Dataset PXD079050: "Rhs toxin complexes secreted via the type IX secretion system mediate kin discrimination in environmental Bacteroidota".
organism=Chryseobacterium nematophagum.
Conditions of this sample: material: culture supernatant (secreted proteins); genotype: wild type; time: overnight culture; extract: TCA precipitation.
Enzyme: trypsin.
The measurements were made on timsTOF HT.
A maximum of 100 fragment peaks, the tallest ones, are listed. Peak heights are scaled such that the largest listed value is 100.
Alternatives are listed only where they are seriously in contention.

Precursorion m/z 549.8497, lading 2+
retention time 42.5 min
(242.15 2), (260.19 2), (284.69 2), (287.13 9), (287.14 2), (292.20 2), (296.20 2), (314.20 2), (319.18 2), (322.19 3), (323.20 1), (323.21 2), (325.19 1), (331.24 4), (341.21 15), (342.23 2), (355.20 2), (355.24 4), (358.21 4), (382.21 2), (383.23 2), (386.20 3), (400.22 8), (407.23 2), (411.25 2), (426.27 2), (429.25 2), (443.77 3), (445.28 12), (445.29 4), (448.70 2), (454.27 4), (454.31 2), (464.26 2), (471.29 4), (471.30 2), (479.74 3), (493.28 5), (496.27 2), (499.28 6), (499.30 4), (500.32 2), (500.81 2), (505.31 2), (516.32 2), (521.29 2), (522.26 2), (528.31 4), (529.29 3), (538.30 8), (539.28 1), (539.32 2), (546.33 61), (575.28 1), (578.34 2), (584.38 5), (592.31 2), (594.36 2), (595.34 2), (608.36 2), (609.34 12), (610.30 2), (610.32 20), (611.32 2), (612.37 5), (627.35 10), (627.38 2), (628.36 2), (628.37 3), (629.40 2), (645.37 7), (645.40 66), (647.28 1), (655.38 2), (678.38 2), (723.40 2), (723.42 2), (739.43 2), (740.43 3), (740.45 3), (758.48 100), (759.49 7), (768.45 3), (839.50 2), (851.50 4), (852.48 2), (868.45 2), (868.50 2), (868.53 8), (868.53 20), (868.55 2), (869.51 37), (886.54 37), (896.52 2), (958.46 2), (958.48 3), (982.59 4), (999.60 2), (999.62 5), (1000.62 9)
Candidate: VLQLVTNALK - very strong
Molecular formula: C50H91N13O14
Precursor error: +3.6 ppm
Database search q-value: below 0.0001
Precursor neutral mass: 1097.685 Da
Residues the ladder does not order: L9-K10
What each peak is: 331.24 [y3+], 445.28 [y4+], 546.33 [y5+], 645.40 [y6+], 323.20 [y6++], 758.48 [y7+], 886.54 [y8+], 443.77 [y8++], 999.62 [y9+], 500.32 [y9++], 341.21 [b3+], 454.31 [b4+], 768.45 [b7+], 839.50 [b8+], 314.20 [y3-NH3+], 528.31 [y5-H2O+], 529.29 [y5-NH3+], 627.38 [y6-H2O+], 628.36 [y6-NH3+], 868.53 [y8-H2O+], 869.51 [y8-NH3+], 982.59 [y9-NH3+], 323.21 [b3-H2O+], 242.15 [int. LQ], 287.13 [int. TNA], 355.24 [int. LQL], 386.20 [int. VTNA], 400.22 [int. TNAL]